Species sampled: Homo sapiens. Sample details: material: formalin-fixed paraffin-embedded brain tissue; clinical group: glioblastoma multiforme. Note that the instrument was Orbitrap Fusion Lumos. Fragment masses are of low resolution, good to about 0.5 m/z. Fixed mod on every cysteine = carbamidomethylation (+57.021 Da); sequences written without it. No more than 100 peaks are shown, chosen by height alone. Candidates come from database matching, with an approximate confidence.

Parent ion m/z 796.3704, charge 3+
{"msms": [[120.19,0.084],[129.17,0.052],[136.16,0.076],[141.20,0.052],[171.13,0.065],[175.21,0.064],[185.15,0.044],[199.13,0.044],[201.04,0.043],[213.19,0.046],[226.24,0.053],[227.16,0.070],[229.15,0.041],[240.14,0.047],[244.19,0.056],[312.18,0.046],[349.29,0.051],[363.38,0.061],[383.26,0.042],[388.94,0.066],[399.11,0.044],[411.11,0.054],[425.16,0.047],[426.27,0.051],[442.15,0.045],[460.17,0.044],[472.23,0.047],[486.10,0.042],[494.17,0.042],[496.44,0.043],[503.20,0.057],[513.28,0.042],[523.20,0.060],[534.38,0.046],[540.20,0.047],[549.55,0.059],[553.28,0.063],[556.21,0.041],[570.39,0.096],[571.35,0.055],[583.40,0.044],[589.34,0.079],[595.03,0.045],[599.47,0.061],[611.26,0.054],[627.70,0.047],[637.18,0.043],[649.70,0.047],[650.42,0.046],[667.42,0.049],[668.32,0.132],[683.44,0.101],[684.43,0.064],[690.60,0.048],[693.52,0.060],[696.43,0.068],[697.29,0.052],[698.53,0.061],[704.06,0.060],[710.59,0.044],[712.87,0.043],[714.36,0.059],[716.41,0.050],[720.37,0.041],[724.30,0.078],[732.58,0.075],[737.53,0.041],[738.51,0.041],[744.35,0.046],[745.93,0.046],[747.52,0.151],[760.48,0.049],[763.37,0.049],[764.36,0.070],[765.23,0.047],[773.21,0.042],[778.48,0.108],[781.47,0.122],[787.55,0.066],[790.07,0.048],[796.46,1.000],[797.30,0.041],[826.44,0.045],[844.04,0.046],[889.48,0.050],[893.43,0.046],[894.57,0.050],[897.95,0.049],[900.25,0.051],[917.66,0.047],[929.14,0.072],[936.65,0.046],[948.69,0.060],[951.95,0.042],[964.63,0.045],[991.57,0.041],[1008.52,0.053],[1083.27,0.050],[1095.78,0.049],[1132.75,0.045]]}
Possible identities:
1. AATSEEPTGFSVDSNLLGSLS[Phospho]PK 0.99
Mods: phosphorylation on S21
Chemical formula: C99H160N25O41P
Share of listed intensity explained: 22%
Backbone bonds with an ion: 11 of 22
Protein match: Rho guanine nucleotide exchange factor 17 (ARHGEF17, Q96PE2)
Taxon: Homo sapiens
Neutral mass: 2386.089 Da
Order taken from the database: A1-E5, P7-T8, G9-S11, V12-D13, S19-L20, S21-K23
Fragment annotation:
120.19	immonium F
399.11	y8-H3PO4++
411.11	y3
442.15	b5-H2O
460.17	b5
513.28	y5-H3PO4
540.20	b11++
570.39	y6-H3PO4
611.26	y5
668.32	y6
683.44	y7-H3PO4
690.60	b14++
738.51	b15-H2O++
747.52	b15++
781.47	y7
787.55	b8
826.44	b9-H2O
894.57	y8
900.25	y17++
964.63	y18++
1008.52	y9
1095.78	y10